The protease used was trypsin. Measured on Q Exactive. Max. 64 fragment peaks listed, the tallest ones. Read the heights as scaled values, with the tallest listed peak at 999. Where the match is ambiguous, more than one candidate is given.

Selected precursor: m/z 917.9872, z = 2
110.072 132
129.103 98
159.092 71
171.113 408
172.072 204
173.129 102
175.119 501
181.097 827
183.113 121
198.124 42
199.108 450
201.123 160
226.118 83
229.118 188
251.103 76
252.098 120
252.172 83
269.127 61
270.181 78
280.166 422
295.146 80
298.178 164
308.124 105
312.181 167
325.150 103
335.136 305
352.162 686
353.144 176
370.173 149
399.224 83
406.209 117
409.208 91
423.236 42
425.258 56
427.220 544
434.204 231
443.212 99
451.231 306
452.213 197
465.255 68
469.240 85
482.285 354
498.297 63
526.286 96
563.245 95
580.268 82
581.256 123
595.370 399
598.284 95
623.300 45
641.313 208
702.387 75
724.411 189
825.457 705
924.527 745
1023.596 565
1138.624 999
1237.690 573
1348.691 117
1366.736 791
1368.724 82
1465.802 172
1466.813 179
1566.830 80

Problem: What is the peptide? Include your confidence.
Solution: GNPTVEVDVVTELGLHR
Posterior probability: 99%

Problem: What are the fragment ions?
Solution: y1 +R (175.119) | y2 +H (312.181) | y3 +L (425.258) | y4 +G (482.285) | y5 +L (595.370) | y6 +E (724.411) | y7 +T (825.457) | y8 +V (924.527) | y9 +V (1023.596) | y10 +D (1138.624) | y11 +V (1237.690) | y12 +E (1366.736) | y13 +V (1465.802) | b2 +GN (172.072) | b3 +P (269.127) | b4 +T (370.173) | b5 +V (469.240) | b6 +E (598.284) | y4-NH3 (465.255) | b3-NH3 (252.098) | b4-H2O (352.162) | b4-NH3 (353.144) | b5-H2O (451.231) | b5-NH3 (452.213) | b6-H2O (580.268) | b6-NH3 (581.256) | LG internal (171.113) | TV-CO internal (173.129) | PT-H2O internal (181.097) | TV-H2O internal (183.113) | PT internal (199.108) | TV internal (201.123) | VE internal (229.118) | PTV-H2O internal (280.166) | PTV internal (298.178) | PTVE internal (427.220) | VEVD internal (443.212) | PTVEV internal (526.286) | PTVEVD internal (641.313) | imm(H) (110.072) | y13 iso1 (1466.813)

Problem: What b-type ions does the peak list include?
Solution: b2, b3, b4, b5 and b6.

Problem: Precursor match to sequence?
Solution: The m/z calculates to 917.9865, so the error is +0.7 ppm.

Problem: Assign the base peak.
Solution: The ion at m/z 1138.624 is y10, corresponding to the last 10 residues (DVVTELGLHR), charge 1+.